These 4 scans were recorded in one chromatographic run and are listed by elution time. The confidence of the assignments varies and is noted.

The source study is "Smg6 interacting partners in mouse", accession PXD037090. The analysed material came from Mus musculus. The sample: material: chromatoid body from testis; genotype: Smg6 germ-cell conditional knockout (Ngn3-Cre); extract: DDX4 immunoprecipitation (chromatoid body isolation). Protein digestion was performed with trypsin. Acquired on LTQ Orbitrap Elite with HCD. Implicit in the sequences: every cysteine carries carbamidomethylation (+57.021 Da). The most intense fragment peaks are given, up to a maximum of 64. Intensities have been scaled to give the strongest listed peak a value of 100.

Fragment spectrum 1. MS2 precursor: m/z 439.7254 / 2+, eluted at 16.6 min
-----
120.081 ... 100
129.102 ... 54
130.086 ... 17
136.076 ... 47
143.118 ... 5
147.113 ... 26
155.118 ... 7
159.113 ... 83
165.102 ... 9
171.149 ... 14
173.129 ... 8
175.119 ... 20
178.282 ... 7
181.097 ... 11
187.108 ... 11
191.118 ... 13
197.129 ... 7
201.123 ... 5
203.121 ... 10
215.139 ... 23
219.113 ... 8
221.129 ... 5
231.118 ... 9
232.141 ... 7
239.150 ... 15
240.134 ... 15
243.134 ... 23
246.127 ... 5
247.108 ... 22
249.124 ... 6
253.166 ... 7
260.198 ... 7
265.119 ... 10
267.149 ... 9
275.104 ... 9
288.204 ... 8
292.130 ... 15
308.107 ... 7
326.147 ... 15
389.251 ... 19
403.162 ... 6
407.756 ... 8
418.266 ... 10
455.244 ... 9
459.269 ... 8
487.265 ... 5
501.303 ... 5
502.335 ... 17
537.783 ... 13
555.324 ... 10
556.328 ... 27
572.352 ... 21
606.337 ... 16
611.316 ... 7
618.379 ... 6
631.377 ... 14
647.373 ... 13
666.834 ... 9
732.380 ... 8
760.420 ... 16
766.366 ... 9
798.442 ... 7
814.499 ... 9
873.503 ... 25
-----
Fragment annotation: no assignments
Candidates: no confident match

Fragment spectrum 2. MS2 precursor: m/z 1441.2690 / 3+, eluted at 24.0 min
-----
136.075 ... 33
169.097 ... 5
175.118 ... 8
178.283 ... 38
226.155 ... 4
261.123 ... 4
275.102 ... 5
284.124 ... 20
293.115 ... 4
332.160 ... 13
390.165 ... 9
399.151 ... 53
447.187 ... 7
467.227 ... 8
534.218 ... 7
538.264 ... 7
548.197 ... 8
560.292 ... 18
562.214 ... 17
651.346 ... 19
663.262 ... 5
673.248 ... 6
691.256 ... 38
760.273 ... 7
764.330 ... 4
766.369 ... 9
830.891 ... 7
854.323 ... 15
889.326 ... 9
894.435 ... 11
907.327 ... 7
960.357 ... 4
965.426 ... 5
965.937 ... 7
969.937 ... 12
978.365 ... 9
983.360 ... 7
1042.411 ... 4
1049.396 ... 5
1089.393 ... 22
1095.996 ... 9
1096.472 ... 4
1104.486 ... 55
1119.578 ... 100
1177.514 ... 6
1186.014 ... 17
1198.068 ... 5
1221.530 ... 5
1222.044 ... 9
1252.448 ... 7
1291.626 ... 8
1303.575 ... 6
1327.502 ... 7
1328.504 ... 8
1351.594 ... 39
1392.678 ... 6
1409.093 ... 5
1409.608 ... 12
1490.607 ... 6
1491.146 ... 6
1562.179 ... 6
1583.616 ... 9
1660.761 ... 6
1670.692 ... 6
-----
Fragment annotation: no assignments
Candidates: no reliable match

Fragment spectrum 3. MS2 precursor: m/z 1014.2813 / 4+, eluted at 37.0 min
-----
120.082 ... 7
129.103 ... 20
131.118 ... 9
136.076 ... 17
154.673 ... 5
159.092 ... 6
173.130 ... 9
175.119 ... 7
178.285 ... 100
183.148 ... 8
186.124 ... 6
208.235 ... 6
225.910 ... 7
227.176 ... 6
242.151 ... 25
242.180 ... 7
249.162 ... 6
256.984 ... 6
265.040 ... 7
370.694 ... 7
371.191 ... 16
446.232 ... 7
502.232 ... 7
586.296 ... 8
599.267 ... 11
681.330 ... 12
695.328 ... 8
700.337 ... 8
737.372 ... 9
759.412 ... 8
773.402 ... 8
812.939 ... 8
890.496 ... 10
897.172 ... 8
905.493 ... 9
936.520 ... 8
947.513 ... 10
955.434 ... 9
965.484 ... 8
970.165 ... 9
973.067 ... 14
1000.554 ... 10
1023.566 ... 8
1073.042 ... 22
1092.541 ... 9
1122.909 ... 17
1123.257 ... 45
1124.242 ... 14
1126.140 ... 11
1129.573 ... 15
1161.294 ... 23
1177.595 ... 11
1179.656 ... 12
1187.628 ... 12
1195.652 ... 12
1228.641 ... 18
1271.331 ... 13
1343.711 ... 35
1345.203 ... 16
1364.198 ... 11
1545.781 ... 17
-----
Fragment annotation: no assignments
Candidates: unassigned

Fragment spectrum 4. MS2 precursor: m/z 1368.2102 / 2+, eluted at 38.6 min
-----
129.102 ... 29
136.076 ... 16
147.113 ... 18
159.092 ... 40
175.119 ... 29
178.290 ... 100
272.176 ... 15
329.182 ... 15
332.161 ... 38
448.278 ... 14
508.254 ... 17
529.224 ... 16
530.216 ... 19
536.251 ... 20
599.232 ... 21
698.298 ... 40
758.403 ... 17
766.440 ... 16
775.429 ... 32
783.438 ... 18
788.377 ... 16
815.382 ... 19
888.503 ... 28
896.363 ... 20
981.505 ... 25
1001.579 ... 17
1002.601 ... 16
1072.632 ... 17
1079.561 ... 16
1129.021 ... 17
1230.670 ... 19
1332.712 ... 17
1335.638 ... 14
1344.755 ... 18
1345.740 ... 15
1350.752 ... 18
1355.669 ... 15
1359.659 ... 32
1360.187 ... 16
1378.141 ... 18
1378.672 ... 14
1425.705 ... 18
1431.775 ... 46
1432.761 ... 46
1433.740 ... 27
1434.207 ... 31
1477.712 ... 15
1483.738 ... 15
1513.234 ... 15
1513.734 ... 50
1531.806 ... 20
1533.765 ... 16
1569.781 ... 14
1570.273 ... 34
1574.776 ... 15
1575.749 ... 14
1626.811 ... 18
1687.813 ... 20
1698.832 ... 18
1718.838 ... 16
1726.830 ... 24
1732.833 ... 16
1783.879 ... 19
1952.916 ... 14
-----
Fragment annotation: no assignments
Candidates: no reliable match